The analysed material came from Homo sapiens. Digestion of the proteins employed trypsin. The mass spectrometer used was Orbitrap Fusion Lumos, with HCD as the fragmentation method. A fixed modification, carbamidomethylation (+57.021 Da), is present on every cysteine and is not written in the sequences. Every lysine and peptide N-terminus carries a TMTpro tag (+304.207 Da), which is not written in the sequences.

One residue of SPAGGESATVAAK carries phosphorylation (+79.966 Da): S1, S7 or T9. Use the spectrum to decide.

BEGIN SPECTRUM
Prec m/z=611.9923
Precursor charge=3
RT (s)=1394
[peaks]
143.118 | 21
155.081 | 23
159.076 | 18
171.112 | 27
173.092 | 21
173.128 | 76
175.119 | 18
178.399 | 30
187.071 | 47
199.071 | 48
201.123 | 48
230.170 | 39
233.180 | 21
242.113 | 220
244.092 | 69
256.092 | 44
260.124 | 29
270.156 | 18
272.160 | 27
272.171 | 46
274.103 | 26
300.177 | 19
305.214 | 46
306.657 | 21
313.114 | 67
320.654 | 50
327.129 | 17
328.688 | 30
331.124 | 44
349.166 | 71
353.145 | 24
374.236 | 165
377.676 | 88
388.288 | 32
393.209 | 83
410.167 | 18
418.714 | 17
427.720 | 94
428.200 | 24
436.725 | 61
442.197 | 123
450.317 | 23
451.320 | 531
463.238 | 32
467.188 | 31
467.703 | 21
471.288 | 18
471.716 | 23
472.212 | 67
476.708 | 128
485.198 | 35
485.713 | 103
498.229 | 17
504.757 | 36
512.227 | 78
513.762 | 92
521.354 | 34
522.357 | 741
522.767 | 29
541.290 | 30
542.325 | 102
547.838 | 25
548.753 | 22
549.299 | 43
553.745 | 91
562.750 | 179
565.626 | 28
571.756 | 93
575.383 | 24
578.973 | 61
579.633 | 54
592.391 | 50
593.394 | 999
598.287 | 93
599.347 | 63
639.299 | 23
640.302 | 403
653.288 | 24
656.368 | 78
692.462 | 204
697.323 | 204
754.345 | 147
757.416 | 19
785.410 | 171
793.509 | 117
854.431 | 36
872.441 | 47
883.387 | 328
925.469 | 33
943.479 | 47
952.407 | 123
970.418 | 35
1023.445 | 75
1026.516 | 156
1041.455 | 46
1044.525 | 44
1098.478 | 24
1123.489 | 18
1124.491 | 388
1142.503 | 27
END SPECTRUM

The ion evidence from b(3) at 640.302, b(4) at 697.323 and b(6) at 883.387 matches a modified S1 and not a modification on S7. For b(3) at 640.302, b(4) at 697.323 and b(6) at 883.387, S1 gives a match and placement on T9 gives none. The peptide is S(ph)PAGGESATVAAK, with the modification on S1.

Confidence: confident, 99%
Assigned peaks:
143.12,internal VA-28
155.08,internal AT-18
159.08,internal SA
171.11,internal VA
173.09,internal AT
173.13,internal TV-28
187.07,internal GE
201.12,internal TV
242.11,internal SAT-18
244.09,internal GGE
256.09,internal GES-18
260.12,internal SAT
272.16,internal ATV
274.10,internal GES
305.21,whole tag
331.12,internal GGES
451.32,y(1)
471.29,b(2)-98
472.21,b(1)
522.36,y(2)
542.33,b(3)-98
575.38,y(3)-18
593.39,y(3)
599.35,b(4)-98
640.30,b(3)
656.37,b(5)-98
692.46,y(4)
697.32,b(4)
754.35,b(5)
785.41,b(6)-98
793.51,y(5)
872.44,b(7)-98
883.39,b(6)
943.48,b(8)-98
952.41,b(7)-18
970.42,b(7)
1023.45,b(8)-18
1041.46,b(8)
1044.53,b(9)-98
1124.49,b(9)-18
1142.50,b(9)